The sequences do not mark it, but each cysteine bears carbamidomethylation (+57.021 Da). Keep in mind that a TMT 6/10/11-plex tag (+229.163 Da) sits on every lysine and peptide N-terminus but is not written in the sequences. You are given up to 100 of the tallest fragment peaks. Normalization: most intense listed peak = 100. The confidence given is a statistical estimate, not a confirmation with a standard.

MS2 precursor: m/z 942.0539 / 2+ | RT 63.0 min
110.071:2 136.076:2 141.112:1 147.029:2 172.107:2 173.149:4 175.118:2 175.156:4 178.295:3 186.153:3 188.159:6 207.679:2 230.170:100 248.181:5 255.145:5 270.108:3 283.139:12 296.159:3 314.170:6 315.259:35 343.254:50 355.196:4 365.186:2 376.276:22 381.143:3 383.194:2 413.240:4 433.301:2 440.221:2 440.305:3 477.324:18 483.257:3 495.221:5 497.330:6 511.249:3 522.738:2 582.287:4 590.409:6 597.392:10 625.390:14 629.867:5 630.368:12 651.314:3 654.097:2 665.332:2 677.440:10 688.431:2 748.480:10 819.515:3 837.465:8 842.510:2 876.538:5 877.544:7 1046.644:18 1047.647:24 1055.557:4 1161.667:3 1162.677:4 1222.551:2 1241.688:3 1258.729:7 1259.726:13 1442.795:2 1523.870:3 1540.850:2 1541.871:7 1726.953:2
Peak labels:
y1 376.276
y2 477.324
y3 590.409
y4 677.440
y5 748.480
y6 819.515
y7 876.538
y9 1046.644
y10 1161.667
y11 1258.729
y11++ 629.867
y14 1540.850
b1 343.254
b2 440.305
b3 497.330
b4 625.390
b6 837.465
y11-NH3 1241.688
a1 315.259
a4 597.392
int PN[+0.9840]G 270.108
int PGQ 283.139
int PN[+0.9840]GL 383.194
int PGQPN[+0.9840] 495.221
int PN[+0.9840]GLGA 511.249
whole tag 230.170
y10 M+1 1162.677
Hits:
1) LPGQPN[+0.9840]GLGAASITK, 0.99
Molecular formula: C78[13C]8H145N19[15N]2O25
Explained intensity: 69%
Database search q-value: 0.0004
Observed mass: 1882.093 Da
Residues whose order the peaks leave open: G7-L8

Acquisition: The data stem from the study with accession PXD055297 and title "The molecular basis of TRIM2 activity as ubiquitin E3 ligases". The study covers Homo sapiens and Mus musculus. Experimental condition: method: TMT isobaric labelling, high pH reversed-phase fractionation, nanoLC-MS/MS DDA; fraction: fraction 3. Digestion protease: trypsin. Fragmentation = HCD.